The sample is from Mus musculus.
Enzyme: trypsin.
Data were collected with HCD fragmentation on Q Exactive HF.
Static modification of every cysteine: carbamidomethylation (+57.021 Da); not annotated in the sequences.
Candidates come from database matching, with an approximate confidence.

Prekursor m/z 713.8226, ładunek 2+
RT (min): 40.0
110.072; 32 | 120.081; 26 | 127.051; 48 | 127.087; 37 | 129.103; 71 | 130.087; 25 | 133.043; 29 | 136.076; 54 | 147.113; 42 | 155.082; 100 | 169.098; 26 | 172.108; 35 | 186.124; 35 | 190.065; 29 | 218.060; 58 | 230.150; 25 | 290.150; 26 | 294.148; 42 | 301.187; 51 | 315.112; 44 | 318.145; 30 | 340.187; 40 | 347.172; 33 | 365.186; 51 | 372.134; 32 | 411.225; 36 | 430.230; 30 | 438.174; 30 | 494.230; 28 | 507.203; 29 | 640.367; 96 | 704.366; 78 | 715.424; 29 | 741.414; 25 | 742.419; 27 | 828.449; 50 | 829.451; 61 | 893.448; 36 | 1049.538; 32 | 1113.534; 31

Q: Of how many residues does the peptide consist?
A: The peptide has 13 residues.

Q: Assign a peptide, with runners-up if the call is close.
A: CGPGYSTPLEAM[Oxidation]K
Certainty: firm, 99%

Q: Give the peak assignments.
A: 640.367 y6-CH4SO, 704.366 y6, 129.103 y1-H2O, 218.060 b2, 136.076 imm Y, 365.186 y3, 301.187 y3-CH4SO, 828.449 y8-CH4SO, 315.112 b3, 294.148 y2, 147.113 y1, 340.187 int(PLE), 411.225 int(PLEA), 372.134 b4, 318.145 int(PGY), 430.230 y4-CH4SO, 190.065 a2, 133.043 a1, 494.230 y4, 741.414 y7-CH4SO, 230.150 y2-CH4SO, 130.087 y1-NH3

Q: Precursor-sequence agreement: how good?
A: Calculated m/z 713.8207 implies an error of +2.7 ppm.